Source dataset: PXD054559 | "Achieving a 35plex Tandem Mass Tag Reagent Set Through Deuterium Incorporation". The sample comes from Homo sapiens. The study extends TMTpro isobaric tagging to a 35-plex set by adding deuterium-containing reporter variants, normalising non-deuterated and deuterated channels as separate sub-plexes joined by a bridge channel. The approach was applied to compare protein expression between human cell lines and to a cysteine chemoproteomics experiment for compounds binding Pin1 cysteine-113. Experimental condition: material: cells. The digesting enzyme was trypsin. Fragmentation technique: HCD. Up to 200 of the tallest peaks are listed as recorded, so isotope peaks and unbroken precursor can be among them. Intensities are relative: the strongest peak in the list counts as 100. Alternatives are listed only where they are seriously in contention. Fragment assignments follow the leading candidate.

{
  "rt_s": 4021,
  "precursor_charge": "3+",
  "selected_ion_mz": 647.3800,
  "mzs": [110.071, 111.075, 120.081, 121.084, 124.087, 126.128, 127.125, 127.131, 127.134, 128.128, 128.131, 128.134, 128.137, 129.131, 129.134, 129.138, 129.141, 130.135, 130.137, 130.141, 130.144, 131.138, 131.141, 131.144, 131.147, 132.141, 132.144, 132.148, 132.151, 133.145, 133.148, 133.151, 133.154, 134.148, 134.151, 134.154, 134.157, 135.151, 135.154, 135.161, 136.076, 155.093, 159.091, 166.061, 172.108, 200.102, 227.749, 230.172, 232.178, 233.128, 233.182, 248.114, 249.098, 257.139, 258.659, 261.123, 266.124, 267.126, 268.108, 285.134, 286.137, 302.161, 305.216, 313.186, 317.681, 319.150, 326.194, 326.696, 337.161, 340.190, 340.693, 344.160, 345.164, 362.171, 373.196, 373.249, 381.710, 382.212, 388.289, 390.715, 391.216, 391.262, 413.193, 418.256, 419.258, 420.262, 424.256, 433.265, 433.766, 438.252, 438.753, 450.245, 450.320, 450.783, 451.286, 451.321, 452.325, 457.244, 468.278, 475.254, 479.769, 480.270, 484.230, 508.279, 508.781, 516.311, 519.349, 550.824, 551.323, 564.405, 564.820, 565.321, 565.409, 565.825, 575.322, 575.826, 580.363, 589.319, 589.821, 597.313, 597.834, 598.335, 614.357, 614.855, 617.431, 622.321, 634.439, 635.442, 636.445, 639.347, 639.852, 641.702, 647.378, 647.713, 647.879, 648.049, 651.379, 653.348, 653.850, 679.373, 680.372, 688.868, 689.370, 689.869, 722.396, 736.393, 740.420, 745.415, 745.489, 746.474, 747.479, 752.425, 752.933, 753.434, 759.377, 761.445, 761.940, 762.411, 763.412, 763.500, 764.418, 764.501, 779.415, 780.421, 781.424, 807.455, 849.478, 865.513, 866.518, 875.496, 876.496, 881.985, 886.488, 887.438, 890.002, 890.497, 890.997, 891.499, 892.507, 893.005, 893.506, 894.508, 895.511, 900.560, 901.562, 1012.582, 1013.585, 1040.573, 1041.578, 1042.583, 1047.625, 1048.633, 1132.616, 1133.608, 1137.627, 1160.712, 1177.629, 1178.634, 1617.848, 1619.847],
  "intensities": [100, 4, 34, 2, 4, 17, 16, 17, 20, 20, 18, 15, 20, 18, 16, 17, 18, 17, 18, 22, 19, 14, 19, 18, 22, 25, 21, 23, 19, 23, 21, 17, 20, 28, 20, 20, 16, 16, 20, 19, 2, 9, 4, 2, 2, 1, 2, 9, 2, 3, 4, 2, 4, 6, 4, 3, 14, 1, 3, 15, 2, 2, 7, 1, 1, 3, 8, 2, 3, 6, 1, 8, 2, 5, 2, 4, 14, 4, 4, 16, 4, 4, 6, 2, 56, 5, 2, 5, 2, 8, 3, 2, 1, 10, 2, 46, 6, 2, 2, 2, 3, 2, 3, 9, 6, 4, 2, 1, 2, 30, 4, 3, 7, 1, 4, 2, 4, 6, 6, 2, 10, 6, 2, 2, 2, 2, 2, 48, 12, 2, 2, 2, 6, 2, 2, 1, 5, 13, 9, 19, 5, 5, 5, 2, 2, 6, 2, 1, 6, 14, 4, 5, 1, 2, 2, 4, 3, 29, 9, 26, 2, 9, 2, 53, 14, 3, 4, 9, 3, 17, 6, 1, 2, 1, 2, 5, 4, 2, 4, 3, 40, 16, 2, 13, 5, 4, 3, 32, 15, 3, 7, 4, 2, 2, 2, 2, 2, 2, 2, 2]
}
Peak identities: 110.071: Imm-H, 419.258: b1, 780.421: b4, 635.442: y3, 451.321: y1, 893.506: b5, 120.081: Imm-F, 1040.573: b6, 564.405: y2, 762.411: b4-H2O, 134.148: reporter ion, 763.500: y4, 132.141: reporter ion, 133.145: reporter ion, 132.148: reporter ion, 131.147: reporter ion, 130.141: reporter ion, 132.144: reporter ion, 133.148: reporter ion, 128.128: reporter ion, 128.137: reporter ion, 134.151: reporter ion, 134.154: reporter ion, 133.154: reporter ion, 127.134: reporter ion, 135.154: reporter ion, 135.161: reporter ion, 131.141: reporter ion, 130.144: reporter ion, 132.151: reporter ion, 679.373: b3, 129.141: reporter ion, 128.131: reporter ion, 129.131: reporter ion, 131.144: reporter ion, 130.137: reporter ion, 127.131: reporter ion, 129.138: reporter ion, 875.496: b5-H2O, 133.151: reporter ion, 126.128: reporter ion, 130.135: reporter ion, 127.125: reporter ion, 134.157: reporter ion, 135.151: reporter ion, 129.134: reporter ion, 894.508: b5 M+1, 1041.578: b6 M+1, 128.134: reporter ion, 285.134: internal FH, 781.424: b4 M+1, 131.138: reporter ion, 746.474: y4-NH3, 266.124: internal HQ, 900.560: y5, 653.348: b8²⁺, 636.445: y3 M+1, 450.783: y5²⁺, 764.501: y4 M+1, 865.513: a5, 763.412: b4-H2O M+1, 653.850: b8²⁺ M+1, 344.160: internal PYT-H2O, 305.216: intact tag, 1047.625: y6, 565.409: y2 M+1, 745.489: y4-H2O, 452.325: y1 M+1, 413.193: internal FHQ, 257.139: internal FH-CO, 589.319: b7²⁺, 876.496: b5-H2O M+1, 589.821: b7²⁺ M+1, 647.378: p³⁺, 362.171: internal PYT, 651.379: a3, 688.868: b9²⁺, 689.370: b9²⁺ M+1, 680.372: b3 M+1, 420.262: b1 M+1, 901.562: y5 M+1, 752.425: a4, 111.075: Imm-H M+1, 1012.582: a6, 1048.633: y6 M+1, 747.479: y4-NH3 M+1, 391.262: a1, 516.311: b2, 761.445: y10²⁺, 1042.583: b6 M+2, 337.161: internal HQA, 233.128: internal PY-CO, 484.230: internal FHQA, 866.518: a5 M+1, 761.940: y10²⁺ M+1, 261.123: internal PY, 1013.585: a6 M+1, 647.713: p³⁺ M+1, 450.245: internal HQAL, 136.076: Imm-Y, 451.286: y5²⁺ M+1, 895.511: b5 M+2, 475.254: internal PYTI, 689.869: b9²⁺ M+2, 1177.629: b7, 641.702: p-NH3³⁺, 622.321: internal PYTIF, 617.431: y3-H2O, 753.434: a4 M+1, 286.137: internal FH M+1, 172.108: internal QA-CO, 1160.712: y7, 121.084: Imm-F M+1, 764.418: b4-H2O M+2, 1178.634: b7 M+1, 345.164: internal PYT-H2O M+1, 267.126: internal HQ M+1, 648.049: p³⁺ M+2, 745.415: b10²⁺, 313.186: internal QAL, 200.102: internal QA
Leading candidate: [+304.2071]-NPYTIFHQALK[+304.2071]
ID confidence: 99%
Mods: a TMTpro tag on the N-terminus and a TMTpro tag on K11
Precursor mass error: +0.3 ppm
Share of listed intensity explained: 85%
Bond coverage: 10 of 10
Protein: Small ribosomal subunit protein uS7m (MRPS7, Q9Y2R9)
Residues: 140-150
Organism: Homo sapiens
Precursor neutral mass: 1939.118 Da
Residues whose order the peaks leave open: none